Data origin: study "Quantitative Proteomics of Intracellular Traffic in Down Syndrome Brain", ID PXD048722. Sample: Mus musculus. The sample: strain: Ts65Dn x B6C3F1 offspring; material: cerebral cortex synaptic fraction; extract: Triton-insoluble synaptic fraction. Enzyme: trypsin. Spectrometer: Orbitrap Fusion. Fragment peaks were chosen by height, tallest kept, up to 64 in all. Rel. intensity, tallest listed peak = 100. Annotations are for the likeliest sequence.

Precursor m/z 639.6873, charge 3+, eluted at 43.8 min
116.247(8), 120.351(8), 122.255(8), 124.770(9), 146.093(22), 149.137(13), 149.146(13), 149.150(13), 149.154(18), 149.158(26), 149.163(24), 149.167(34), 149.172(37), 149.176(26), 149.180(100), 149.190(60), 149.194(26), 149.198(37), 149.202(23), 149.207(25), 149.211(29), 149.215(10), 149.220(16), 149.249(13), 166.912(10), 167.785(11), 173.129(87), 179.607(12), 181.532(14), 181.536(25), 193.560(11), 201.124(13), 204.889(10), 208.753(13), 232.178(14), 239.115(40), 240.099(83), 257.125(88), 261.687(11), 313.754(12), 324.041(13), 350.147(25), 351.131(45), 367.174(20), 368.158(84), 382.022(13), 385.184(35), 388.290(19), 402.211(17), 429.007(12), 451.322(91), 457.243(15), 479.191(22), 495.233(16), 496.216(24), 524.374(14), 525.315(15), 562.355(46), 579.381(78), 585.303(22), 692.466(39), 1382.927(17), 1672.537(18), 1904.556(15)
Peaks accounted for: y1 +K[+304.2071] = 451.322, y2 +Q = 579.381, y3 +L = 692.466, b2 +SL = 201.124, b4 +QQ = 457.243, b5 +Q = 585.303, y2-NH3 = 562.355, a2 = 173.129, int QQQ = 385.184
Best candidate: SLQQQQQQQQLQK[+304.2071], probability 99%
PTMs: a TMTpro tag on K13
Molecular formula: C74[13C]7H138N24[15N]2O27
Error: +0.0 ppm
Protein: Misshapen-like kinase 1 (Mink1, Q9JM52)
Protein's organism: Mus musculus
Precursor neutral mass: 1916.040 Da